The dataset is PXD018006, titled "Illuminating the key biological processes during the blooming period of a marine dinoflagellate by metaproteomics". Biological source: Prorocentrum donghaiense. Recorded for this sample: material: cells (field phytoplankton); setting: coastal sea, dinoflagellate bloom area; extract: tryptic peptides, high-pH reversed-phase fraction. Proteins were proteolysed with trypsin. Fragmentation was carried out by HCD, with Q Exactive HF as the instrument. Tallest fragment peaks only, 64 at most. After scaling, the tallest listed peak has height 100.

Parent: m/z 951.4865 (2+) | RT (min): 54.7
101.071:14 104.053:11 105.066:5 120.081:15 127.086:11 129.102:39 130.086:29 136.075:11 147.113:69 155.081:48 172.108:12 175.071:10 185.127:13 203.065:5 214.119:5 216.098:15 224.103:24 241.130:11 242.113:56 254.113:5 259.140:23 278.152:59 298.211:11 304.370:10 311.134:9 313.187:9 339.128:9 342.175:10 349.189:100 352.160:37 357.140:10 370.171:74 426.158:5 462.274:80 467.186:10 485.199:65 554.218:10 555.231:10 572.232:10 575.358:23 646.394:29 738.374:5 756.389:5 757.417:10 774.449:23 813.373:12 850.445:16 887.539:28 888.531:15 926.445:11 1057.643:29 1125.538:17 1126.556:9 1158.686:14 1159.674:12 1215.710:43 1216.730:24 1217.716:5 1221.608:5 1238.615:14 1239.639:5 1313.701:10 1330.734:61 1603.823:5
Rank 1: DSPGSQN[Deamidated]GTGLLQAIIAMK
Confidence: 0.99
Modifications: deamidation on N7
Formula: C80H136N22O29S
Calculated monoisotopic mass: 1900.9564 Da
Matched intensity: 77%
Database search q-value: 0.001
Measured neutral mass: 1900.958 Da
Order not fixed by the main ion series: D1-S2, P3-G4, S5-Q6, G10-L11
Peak identities:
101.071	immonium Q
104.053	immonium M
127.086	int. PG-CO
129.102	y1-H2O
130.086	y1-NH3
147.113	y1
155.081	int. PG
175.071	a2
185.127	int. AI
203.065	b2
216.098	int. SQ
224.103	int. SPG-H2O
242.113	int. SPG
278.152	y2
298.211	int. AII
313.187	int. LQA
339.128	b4-H2O
349.189	y3
357.140	b4
370.171	int. PGSQ
426.158	b5-H2O
462.274	y4
485.199	int. PGSQN[Deamidated]
554.218	b6-H2O
572.232	b6
575.358	y5
646.394	y6
757.417	y7-NH3
774.449	y7
850.445	y17²⁺
887.539	y8
1057.643	y10
1158.686	y11
1215.710	y12
1313.701	y13-NH3
1330.734	y13